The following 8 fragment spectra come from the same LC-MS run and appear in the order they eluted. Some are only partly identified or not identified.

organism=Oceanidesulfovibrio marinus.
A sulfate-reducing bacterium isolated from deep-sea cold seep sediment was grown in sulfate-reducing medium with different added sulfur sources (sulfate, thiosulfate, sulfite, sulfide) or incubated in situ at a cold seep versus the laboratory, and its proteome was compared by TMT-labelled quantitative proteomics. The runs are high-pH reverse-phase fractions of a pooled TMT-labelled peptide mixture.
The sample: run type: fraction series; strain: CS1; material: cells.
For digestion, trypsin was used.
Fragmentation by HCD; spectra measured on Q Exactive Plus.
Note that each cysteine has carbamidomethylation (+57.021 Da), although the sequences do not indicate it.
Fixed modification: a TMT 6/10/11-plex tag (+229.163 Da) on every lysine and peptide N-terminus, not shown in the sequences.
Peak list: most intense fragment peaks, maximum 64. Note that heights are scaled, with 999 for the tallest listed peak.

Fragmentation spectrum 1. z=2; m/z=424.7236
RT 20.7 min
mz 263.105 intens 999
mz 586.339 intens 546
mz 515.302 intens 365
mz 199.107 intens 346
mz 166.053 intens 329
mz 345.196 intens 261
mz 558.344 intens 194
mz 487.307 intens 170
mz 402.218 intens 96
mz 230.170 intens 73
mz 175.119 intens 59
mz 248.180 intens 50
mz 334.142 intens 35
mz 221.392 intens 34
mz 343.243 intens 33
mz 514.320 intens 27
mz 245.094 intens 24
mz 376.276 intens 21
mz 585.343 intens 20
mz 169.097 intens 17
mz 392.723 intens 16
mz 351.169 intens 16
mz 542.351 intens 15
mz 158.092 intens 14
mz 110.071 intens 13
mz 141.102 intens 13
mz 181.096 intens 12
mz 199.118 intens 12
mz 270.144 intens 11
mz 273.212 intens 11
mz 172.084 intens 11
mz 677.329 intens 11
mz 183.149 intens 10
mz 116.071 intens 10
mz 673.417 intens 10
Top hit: none found

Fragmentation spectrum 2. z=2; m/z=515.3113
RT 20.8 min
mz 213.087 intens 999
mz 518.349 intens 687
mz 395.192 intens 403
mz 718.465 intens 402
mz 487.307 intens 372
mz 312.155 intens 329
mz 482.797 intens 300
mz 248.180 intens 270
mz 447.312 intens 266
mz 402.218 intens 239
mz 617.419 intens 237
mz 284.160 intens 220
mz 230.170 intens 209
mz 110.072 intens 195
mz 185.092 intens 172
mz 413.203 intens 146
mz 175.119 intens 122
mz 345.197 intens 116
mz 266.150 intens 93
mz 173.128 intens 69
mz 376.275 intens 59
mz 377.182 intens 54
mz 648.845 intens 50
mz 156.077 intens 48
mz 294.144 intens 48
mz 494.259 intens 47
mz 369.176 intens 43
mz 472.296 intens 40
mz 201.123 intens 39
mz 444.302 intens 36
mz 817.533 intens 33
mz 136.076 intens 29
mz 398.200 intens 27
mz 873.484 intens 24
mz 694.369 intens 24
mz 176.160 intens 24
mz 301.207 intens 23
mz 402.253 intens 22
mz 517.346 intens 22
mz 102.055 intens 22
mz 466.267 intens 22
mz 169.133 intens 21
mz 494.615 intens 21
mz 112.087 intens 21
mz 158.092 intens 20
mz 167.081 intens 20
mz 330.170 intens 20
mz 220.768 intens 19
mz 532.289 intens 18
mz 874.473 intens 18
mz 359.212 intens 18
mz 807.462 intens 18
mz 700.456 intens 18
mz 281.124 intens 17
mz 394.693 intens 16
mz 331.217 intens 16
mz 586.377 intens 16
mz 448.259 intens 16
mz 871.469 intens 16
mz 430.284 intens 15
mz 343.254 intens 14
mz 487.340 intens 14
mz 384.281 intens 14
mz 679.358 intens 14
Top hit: no reliable match

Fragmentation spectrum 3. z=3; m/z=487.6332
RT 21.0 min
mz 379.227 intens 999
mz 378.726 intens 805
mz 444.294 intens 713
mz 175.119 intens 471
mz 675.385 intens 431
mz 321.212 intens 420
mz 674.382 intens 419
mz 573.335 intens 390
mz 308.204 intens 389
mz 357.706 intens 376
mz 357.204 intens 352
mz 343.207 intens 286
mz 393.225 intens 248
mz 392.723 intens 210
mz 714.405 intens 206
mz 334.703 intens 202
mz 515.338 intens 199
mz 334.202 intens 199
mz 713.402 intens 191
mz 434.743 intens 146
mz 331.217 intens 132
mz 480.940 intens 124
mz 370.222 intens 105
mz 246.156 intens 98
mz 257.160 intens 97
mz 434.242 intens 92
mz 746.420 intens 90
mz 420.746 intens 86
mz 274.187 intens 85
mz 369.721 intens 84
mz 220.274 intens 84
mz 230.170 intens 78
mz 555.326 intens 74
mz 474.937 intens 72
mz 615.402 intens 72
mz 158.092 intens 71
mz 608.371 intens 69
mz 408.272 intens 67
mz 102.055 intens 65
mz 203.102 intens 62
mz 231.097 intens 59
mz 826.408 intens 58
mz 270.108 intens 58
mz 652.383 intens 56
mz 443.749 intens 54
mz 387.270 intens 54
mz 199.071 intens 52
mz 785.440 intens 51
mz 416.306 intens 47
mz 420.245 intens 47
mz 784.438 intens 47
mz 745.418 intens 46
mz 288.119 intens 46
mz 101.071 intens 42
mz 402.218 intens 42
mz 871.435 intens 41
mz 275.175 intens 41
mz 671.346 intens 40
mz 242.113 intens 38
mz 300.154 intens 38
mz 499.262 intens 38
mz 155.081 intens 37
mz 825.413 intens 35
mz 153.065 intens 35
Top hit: AKEVEATVR (confidence 15%); IKDAVTEAR (confidence 10%)
Peaks accounted for (top candidate): y1 (175.119), y2 (274.187), y6 (674.382), y7++ (402.218), y1-NH3 (158.092), y2-NH3 (257.160), imm. E (102.055), tag ion (230.170)

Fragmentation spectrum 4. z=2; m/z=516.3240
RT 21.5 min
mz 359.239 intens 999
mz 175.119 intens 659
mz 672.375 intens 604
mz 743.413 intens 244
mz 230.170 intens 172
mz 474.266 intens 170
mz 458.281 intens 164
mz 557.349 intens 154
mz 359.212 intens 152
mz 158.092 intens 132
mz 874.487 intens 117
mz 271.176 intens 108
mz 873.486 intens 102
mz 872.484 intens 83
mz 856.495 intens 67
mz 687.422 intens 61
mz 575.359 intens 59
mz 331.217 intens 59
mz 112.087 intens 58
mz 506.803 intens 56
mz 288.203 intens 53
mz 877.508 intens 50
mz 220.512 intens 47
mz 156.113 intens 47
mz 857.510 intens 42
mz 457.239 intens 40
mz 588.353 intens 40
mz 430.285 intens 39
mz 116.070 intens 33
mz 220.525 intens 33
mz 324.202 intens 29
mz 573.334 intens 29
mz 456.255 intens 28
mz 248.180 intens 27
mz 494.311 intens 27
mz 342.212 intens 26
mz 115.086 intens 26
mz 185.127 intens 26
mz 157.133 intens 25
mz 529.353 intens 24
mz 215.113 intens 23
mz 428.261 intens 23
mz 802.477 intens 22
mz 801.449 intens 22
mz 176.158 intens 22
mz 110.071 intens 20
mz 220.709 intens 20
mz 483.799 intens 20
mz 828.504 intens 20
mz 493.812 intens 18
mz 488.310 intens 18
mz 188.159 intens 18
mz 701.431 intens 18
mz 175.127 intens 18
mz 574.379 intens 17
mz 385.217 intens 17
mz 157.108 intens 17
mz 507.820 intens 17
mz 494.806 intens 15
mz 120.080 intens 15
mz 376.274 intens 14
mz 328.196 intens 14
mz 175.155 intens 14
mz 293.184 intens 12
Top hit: TGTVVLGR (confidence 60%)
Peaks accounted for: y1 (175.119), y7 (701.431), b1 (331.217), b4 (588.353), b5 (687.422), y1-H2O (157.108), y1-NH3 (158.092), y2-NH3 (215.113), y3-NH3 (328.196), y7-H2O++ (342.212), imm. R-NH3 (112.087), tag ion (230.170)

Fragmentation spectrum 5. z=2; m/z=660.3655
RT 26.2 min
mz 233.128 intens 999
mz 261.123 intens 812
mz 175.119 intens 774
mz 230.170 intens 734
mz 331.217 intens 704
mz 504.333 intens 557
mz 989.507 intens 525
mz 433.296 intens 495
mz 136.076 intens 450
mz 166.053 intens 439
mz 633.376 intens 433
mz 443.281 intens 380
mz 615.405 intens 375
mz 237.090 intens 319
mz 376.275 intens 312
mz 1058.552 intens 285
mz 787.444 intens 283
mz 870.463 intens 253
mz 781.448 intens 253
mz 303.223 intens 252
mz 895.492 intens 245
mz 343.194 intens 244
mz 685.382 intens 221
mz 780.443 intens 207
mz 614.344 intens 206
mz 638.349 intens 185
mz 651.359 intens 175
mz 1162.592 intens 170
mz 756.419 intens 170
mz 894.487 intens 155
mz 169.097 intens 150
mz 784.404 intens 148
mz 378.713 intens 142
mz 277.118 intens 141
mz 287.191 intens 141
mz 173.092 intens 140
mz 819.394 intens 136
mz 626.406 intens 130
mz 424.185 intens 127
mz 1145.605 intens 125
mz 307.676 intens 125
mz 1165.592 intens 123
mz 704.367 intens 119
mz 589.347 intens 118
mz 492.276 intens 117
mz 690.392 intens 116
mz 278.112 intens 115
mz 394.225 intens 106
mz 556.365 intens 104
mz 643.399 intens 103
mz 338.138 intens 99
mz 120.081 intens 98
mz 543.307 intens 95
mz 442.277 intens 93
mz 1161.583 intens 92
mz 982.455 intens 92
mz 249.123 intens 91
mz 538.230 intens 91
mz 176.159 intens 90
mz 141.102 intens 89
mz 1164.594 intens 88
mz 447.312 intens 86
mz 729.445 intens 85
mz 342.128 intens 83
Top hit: TPVVVSSMDR (confidence 40%)
Peaks accounted for: y1 (175.119), y9 (989.507), b1 (331.217), b4 (626.406), b9 (1145.605), a1 (303.223), parent-H2O++ (651.359), tag ion (230.170)

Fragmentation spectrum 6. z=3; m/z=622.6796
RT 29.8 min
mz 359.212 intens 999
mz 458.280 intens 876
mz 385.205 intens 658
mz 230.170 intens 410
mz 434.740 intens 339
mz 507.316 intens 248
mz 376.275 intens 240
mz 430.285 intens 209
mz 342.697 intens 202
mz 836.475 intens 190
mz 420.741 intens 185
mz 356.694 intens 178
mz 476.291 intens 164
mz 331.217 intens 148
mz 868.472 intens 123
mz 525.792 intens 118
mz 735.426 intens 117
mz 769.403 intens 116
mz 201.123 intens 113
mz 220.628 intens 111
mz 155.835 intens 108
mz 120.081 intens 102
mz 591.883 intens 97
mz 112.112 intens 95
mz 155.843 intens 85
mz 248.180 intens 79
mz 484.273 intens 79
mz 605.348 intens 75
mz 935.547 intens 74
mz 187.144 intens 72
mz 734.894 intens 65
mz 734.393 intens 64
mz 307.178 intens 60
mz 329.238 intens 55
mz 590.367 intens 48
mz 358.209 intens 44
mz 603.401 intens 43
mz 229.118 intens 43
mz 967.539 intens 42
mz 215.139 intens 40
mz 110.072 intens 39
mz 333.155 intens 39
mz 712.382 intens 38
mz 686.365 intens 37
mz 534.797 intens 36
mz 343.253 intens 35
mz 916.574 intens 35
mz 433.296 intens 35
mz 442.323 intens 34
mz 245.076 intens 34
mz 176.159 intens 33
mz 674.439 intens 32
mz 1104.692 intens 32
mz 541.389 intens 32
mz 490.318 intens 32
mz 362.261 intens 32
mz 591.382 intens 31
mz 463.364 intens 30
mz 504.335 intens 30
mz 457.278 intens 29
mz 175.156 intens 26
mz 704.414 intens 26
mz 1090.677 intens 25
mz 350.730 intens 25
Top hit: not identified

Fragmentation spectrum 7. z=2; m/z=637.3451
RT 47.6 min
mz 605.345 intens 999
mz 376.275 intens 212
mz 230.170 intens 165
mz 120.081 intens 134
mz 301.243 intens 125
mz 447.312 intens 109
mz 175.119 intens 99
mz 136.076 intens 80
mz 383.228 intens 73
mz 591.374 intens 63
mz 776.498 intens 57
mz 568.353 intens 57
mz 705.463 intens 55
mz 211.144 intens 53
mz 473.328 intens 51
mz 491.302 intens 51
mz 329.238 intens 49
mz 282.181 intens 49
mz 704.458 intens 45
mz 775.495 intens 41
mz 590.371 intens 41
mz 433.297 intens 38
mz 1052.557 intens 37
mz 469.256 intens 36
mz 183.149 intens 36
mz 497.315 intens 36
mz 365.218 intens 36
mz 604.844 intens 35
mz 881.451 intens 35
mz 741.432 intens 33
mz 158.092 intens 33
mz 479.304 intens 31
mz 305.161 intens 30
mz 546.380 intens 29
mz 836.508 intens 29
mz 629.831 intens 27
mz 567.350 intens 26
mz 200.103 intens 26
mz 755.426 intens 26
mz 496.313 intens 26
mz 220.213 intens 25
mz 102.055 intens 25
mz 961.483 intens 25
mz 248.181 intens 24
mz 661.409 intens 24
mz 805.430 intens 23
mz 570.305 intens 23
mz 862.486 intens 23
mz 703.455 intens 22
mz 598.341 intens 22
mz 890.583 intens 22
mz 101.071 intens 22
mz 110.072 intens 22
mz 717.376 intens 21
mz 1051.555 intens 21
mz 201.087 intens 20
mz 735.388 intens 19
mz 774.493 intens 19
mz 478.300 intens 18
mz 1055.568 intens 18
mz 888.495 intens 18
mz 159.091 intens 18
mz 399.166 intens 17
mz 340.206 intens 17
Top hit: VM(ox)LSEFFR (confidence 25%)
Peaks accounted for: y1 (175.119), y3 (469.256), b1 (329.238), b5 (805.430), y1-NH3 (158.092), y2-NH3 (305.161), y7-CH4SO (881.451), b5-CH4SO (741.432), a1 (301.243), parent-CH4SO++ (605.345), imm. E (102.055), imm. F (120.081), tag ion (230.170)

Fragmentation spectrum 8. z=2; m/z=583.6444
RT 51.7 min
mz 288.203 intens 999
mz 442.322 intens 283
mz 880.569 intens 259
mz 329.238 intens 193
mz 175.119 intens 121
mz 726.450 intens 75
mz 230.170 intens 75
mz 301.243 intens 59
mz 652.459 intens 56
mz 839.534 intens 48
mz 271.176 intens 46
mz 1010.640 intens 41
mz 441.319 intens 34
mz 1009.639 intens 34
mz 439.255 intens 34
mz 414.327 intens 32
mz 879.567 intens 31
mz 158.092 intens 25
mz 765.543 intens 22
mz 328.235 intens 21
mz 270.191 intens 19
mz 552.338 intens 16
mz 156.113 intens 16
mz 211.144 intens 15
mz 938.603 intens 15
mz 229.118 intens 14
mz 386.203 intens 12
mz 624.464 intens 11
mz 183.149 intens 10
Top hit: no confident match
Seems to contain ions of: VIPIIDLR, 2+, precursor 584.39. Ions: y1 (175.119), y2 (288.203), b2 (442.322), b4 (652.459), y6 (726.450), b5 (765.543), y7 (839.534), b6 (880.569)